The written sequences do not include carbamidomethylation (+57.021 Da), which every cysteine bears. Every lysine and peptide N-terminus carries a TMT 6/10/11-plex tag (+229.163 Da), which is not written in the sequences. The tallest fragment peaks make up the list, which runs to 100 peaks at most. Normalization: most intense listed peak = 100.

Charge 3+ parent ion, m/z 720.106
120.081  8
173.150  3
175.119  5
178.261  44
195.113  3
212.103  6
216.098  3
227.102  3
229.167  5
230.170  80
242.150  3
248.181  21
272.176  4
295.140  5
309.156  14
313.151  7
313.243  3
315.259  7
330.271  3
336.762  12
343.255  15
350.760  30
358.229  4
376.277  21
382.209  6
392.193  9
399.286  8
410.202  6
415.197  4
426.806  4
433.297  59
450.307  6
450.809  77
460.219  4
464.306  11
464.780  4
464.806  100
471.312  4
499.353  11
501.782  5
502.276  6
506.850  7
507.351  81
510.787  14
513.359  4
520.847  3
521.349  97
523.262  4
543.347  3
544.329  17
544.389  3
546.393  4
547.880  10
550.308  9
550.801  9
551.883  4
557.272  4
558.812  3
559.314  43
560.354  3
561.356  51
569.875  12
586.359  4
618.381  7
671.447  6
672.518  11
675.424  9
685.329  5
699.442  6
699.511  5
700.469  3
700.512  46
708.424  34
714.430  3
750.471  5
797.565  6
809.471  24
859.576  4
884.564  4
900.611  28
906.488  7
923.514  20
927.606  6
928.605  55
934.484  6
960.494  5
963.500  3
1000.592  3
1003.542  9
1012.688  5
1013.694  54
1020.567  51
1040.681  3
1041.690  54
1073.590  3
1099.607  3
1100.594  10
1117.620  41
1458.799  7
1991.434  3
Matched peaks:
- y1 +K, 376.28
- y2 +G, 433.30
- y3 +Q, 561.36
- y4 +F, 708.42
- y5 +T, 809.47
- y6 +N, 923.51
- y7 +P, 1020.57
- y7^2, 510.79
- y8 +P, 1117.62
- y8^2, 559.31
- y11 +PML, 1458.80
- b1 +L, 343.26
- b2 +K, 700.51
- b2^2, 350.76
- b3 +P, 797.57
- b3^2, 399.29
- b4 +M, 928.61
- b4^2, 464.81
- b5 +L, 1041.69
- b5^2, 521.35
- b6^2 +P, 569.88
- b8^2 +PN, 675.42
- y3-H2O, 543.35
- y3-NH3, 544.33
- y6-NH3, 906.49
- y7-NH3, 1003.54
- y7-H2O^2, 501.78
- y7-NH3^2, 502.28
- y8-H2O, 1099.61
- y8-NH3, 1100.59
- y8-H2O^2, 550.31
- y8-NH3^2, 550.80
- a1, 315.26
- a2, 672.52
- a4, 900.61
- a5, 1013.69
- p-NH3^3, 714.43
- int. PP, 195.11
- int. PN, 212.10
- int. NT, 216.10
- int. PNT-H2O, 295.14
- int. PPN, 309.16
- int. PNT, 313.15
- int. PPNT, 410.20
- int. PNTF, 460.22
- int. PPNTF, 557.27
- int. KPM, 586.36
- int. PPNTFQ, 685.33
- int. KPML, 699.44
- imm F, 120.08
- tag ion, 230.17
Plausible peptides:
  LKPMLPPNTFQGK 0.99
Modifications: only the fixed ones; Calculated mass: 2157.2953 Da; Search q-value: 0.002; Specificity: one end was not made by the enzyme; Residues whose order the peaks leave open: none

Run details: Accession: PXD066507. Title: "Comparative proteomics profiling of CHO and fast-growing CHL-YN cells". This one is from Cricetulus griseus. The sample: tmt channels: CHO-K1-IgG cells, CHL-YN-IgG cells, lung tissue (triplicates); fraction: 23. The digest was prepared with trypsin. The measurements used Orbitrap Fusion Lumos as the mass spectrometer and HCD for fragmentation.